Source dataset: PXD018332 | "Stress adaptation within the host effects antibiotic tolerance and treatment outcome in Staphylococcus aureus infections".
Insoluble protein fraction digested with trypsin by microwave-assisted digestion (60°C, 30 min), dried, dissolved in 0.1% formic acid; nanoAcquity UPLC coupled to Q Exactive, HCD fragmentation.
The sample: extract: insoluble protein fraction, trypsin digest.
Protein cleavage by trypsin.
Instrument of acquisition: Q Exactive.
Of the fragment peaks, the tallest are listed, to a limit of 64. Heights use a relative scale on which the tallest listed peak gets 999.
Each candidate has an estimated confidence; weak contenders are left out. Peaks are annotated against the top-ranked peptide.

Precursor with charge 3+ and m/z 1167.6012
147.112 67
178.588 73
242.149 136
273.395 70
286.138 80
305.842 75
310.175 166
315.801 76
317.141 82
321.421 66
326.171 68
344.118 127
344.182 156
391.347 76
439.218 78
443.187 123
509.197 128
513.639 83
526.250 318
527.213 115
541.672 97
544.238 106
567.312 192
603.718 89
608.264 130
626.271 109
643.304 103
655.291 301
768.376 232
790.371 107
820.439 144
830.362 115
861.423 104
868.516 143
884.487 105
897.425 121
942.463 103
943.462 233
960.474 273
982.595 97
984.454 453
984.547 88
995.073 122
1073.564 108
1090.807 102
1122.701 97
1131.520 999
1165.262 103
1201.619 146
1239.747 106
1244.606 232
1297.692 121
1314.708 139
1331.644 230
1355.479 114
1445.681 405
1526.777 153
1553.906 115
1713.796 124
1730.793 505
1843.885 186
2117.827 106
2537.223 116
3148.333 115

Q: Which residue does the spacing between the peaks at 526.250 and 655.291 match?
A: The residue mass of glutamate (E) is 129.043, which matches the gap of 129.041.

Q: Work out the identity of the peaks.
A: y1 147.112, y2 310.175, y3 439.218, y4 526.250, y5 655.291, y6 768.376, y7 897.425, y8 984.454, y9 1131.520, y10 1244.606, y11 1331.644, y12 1445.681, y15 1730.793, y16 1843.885, b4 443.187, b5 544.238, b6 643.304, b7 790.371, b9 960.474, b10 1073.564, b11 1201.619, b12 1314.708, y15-NH3 1713.796, b5-NH3 527.213, b6-NH3 626.271, b8-NH3 830.362, b9-H2O 942.463, b9-NH3 943.462, b12-NH3 1297.692, b14-H2O 1526.777, internal-LQ 242.149, internal-LGD 286.138, internal-LET-H2O 326.171, internal-NND 344.118, internal-LET 344.182

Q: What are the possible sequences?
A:
1) VNNDTVFGILQLETLLGDINSIFSEIESEYK, probability 90%

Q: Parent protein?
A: HTH-type transcriptional regulator rot (rot, Q99TA4), residues 37 to 67.